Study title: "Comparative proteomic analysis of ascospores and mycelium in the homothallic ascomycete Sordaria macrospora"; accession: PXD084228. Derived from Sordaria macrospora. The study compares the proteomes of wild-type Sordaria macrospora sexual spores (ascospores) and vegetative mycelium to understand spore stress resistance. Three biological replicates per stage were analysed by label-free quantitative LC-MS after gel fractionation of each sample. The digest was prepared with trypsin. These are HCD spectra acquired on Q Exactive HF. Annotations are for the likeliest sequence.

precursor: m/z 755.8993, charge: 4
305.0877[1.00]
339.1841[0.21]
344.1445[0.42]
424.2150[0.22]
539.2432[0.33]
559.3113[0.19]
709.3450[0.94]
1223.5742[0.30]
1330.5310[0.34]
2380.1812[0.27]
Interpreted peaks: {"344.14": "b3", "424.22": "y4", "539.24": "y5", "709.35": "y7", "1223.57": "y12"}
What it could be:
#1 DIDIAQAVLGLVSNQFINGETLAVDGGYK (about even, 60%)
Measured neutral mass: 3019.568 Da